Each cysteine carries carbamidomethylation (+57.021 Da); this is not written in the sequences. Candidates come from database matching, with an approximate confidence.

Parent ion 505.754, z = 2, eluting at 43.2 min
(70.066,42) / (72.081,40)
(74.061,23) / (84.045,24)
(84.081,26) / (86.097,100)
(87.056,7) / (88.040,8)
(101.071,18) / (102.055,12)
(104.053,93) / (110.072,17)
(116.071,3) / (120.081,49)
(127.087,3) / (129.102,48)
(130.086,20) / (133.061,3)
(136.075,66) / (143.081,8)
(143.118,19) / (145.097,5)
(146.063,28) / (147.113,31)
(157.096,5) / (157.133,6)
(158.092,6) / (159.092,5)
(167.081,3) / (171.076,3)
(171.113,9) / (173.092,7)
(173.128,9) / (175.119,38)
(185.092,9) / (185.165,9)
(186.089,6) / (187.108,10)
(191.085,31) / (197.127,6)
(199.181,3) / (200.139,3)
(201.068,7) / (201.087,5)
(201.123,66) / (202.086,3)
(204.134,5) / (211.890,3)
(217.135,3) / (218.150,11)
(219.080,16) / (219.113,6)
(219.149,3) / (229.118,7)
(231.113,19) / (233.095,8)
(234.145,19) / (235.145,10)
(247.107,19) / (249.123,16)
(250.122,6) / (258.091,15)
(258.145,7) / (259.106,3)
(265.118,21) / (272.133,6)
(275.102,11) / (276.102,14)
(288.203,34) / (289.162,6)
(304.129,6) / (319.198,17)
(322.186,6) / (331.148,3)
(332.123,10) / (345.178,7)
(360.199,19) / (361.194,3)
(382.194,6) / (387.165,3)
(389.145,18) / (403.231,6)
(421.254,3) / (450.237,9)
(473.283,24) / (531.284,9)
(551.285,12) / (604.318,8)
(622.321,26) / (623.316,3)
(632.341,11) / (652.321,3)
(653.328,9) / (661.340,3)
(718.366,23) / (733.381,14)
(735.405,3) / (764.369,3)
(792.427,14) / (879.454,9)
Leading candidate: MSGIATMTAK [secure]
Chemical formula: C41H75N11O14S2
Intensity explained: 41%
Bond coverage: 9 of 9
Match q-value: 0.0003
Measured neutral mass: 1009.493 Da
Peak assignments: {"T immonium": 74.061, "K-NH3 immonium": 84.081, "L/I immonium": 86.097, "M immonium": 104.053, "y1-H2O": 129.102, "y1-NH3": 130.086, "y1": 147.113, "a2": 191.085, "y2-H2O": 200.139, "b2-H2O": 201.068, "y2-NH3": 201.123, "y2": 218.150, "b2": 219.080, "b3-H2O": 258.091, "int SGI": 258.145, "b3": 276.102, "y3": 319.198, "y4": 450.237, "y5": 551.285, "y6-H2O": 604.318, "y6": 622.321, "y7": 735.405, "y8": 792.427, "y9": 879.454}

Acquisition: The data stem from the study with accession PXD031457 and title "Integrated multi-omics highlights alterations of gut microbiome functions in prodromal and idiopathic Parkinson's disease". Multi-omics study (metagenomics, metatranscriptomics, metabolomics and metaproteomics) of fecal microbiomes from people with Parkinson's disease, people with idiopathic REM sleep behaviour disorder (a prodrome of Parkinson's disease) and healthy controls. These runs are label-free metaproteomics of stool samples, aimed at functional differences of the gut microbiome between the groups. Recorded for this sample: organism: human gut metagenome; material: feces. Proteolysis was carried out with trypsin. Instrument for these spectra: Q Exactive HF.